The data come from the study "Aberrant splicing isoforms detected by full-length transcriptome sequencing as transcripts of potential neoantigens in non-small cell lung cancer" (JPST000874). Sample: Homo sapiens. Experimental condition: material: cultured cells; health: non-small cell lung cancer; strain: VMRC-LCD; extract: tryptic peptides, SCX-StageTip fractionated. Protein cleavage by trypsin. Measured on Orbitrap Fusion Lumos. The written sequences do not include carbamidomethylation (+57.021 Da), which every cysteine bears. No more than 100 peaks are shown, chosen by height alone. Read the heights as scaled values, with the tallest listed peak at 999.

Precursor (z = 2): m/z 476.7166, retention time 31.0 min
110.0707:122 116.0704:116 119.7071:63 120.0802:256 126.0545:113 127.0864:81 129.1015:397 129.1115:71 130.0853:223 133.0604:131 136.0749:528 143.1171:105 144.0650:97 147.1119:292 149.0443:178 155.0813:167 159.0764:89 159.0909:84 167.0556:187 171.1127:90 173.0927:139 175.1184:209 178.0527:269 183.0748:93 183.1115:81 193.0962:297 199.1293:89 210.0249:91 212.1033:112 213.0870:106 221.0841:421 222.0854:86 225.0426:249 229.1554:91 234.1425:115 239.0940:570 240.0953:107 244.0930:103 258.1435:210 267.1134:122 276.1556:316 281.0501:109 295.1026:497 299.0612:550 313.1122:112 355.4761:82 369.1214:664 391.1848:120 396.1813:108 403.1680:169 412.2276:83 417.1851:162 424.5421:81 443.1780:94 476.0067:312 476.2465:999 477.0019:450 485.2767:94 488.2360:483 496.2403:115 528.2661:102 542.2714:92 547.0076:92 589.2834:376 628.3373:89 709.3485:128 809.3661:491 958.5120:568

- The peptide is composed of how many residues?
  Residue count: 8.

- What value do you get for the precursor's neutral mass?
  Multiplying (m/z − 1.00728) by 2 gives a neutral mass of 951.419 Da.

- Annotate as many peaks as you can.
  147.11 = y1; 276.16 = y2; 391.18 = y3; 488.24 = y4; 589.28 = y5; 809.37 = y7; 144.07 = b1; 129.10 = y1-H2O; 130.09 = y1-NH3; 258.14 = y2-H2O; 396.18 = y7-H2O²⁺; 183.07 = b2-H2O; 116.07 = a1; 173.09 = a2; 443.18 = internal TPDE; 136.07 = imm Y

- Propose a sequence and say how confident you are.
  (+42.01)-TGYTPDEK, probability 99%

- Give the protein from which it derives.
  NADH dehydrogenase [ubiquinone] 1 beta subcomplex subunit 6 (NDUFB6, O95139), residues 2 to 9.